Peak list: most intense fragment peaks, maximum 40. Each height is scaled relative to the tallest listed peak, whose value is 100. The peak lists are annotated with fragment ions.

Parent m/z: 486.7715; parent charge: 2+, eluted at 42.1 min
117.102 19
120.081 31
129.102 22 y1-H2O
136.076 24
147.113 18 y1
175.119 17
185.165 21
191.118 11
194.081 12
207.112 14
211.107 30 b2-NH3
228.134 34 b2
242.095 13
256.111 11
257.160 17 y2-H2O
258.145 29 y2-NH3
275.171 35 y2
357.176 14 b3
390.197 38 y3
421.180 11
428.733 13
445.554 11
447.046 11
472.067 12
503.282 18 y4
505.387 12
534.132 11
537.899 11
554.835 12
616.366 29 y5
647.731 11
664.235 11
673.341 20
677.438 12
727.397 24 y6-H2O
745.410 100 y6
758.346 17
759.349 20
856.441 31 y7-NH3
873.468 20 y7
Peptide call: VQELLDQK
Conf.: 99%
Elemental formula: C42H73N11O15
Calculated mass: 971.5288 Da
Precursor mass error: -0.3 ppm
Explained intensity: 55%
Bond coverage: 7 of 7
Source protein: Glycerol-3-phosphate acyltransferase, chloroplastic (CHLRE_02g143000v5, A0A2K3E3Z9)
Residues: 165-172
Species: Chlamydomonas reinhardtii
Stretches of unproven order: none

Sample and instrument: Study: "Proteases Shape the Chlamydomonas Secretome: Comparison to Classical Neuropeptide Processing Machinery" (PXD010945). Source species: Chlamydomonas reinhardtii. Digestion protease: trypsin. The instrument was Orbitrap Fusion.